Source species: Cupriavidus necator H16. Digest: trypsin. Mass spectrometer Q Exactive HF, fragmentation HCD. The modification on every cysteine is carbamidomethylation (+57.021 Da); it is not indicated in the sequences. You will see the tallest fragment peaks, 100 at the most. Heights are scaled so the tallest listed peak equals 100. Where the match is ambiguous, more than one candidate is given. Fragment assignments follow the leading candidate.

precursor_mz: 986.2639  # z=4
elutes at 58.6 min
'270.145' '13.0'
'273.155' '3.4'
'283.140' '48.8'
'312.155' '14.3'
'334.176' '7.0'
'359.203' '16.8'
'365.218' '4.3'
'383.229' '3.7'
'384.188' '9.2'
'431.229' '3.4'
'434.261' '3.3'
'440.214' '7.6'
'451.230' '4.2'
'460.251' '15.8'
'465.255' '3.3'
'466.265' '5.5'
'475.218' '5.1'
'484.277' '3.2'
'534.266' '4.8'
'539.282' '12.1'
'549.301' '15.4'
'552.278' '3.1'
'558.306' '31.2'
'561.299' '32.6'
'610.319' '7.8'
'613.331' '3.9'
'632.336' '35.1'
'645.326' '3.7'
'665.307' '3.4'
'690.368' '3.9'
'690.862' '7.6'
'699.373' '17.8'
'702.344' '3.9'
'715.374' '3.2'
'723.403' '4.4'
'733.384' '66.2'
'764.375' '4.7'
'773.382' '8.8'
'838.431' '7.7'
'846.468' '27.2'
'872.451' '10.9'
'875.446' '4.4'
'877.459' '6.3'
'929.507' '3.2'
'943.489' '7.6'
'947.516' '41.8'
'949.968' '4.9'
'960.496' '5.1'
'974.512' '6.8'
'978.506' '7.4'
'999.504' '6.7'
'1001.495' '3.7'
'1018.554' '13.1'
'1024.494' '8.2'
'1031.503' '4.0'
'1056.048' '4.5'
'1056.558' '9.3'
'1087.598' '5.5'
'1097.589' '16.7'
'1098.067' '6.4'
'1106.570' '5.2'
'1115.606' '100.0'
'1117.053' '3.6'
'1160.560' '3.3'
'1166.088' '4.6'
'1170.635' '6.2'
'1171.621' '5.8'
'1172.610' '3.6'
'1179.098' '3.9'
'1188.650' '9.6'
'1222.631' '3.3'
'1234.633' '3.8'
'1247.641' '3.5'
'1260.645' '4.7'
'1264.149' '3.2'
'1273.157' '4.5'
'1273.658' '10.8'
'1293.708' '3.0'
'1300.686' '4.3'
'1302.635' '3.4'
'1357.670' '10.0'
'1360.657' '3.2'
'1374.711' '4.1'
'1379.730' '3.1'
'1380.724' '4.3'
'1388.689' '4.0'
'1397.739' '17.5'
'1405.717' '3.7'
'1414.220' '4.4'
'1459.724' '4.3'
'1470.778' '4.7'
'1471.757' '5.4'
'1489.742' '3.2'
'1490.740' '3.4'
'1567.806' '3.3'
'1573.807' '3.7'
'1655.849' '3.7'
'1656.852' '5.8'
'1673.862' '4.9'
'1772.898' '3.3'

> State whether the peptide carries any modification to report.
None.

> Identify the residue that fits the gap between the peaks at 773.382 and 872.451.
The separation is 99.069, consistent with valine (V) at residue mass 99.068.

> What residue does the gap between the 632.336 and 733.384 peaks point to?
Measured gap 101.048 versus residue mass 101.048: a match to threonine (T).

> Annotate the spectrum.
359.203 y3 +PSR | 460.251 y4 +T | 561.299 y5 +T | 632.336 y6 +A | 733.384 y7 +T | 846.468 y8 +L | 947.516 y9 +T | 1018.554 y10 +A | 1115.606 y11 +P | 558.306 y11++ | 1300.686 y13 +GQ | 1397.739 y14 +P | 699.373 y14++ | 334.176 b3 +GIY | 431.229 b4 +P | 645.326 b6 +VD | 702.344 b7 +G | 773.382 b8 +A | 872.451 b9 +V | 943.489 b10 +A | 1357.670 b14 | 1567.806 b16 +PL | 1001.495 b20++ | 1166.088 b23++ +MVV | 1222.631 b24++ +L | 1273.157 b25++ +T | 1414.220 b28++ +PGQ | 1655.849 b33++ | 715.374 y7-H2O | 929.507 y9-H2O | 465.255 y9-H2O++ | 1097.589 y11-H2O | 549.301 y11-H2O++ | 613.331 y12-H2O++ | 1379.730 y14-H2O | 1380.724 y14-NH3 | 690.368 y14-H2O++ | 690.862 y14-NH3++ | 1264.149 b25-H2O++ | 1405.717 b28-NH3++ | 1489.742 b30-NH3++ | 270.145 int PAT | 283.140 int PGQ | 312.155 int PVD | 383.229 int PATL | 384.188 int TPGQ | 440.214 int PVDGA | 451.230 int PGQPA | 475.218 int YPVD | 484.277 int PATLT | 539.282 int PVDGAV | 552.278 int PGQPAT | 665.307 int PAEHMV | 1273.658 b25++ isotope

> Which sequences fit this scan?
GIYPVDGAVALDGEPLPAEHMVVLTPGQPATLTATTPSR, secure, 99%

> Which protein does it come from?
Pirin family protein (H16_A0355, Q0KER5), residues 197 to 235.

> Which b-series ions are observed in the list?
b3, b4, b6, b7, b8, b9, b10, b14, b16, b20, b23, b24, b25, b28 and b33.

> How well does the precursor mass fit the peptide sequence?
Computed m/z 986.2634, giving +0.5 ppm error.

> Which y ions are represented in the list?
y3, y4, y5, y6, y7, y8, y9, y10, y11, y13 and y14.